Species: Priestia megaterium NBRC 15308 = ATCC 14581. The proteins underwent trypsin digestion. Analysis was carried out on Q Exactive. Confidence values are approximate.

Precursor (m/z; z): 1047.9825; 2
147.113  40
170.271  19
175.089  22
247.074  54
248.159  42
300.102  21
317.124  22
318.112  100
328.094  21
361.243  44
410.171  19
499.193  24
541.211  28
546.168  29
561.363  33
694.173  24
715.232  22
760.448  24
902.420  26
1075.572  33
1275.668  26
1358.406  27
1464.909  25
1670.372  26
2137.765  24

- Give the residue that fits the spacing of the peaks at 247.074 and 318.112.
  Taking the difference yields 71.038, in agreement with alanine (A), residue mass 71.037.

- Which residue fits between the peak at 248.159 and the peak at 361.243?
  It works out to 113.084, which fits leucine or isoleucine (L/I) (residue mass 113.084).

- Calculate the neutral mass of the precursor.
  The value is 2093.950 Da, the product of (m/z − 1.00728) and 2.

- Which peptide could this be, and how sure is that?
  MDAMNAWEANSNAQSILTK [99%]

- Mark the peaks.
  147.113: y1
247.074: b2
248.159: y2
300.102: b3-18
317.124: int AMN
318.112: b3
361.243: y3
546.168: b5-17
561.363: y5
760.448: y7
1075.572: y10

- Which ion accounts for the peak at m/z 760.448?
  mz=760.448; ion=y7; description=the last 7 residues (AQSILTK), charge 1+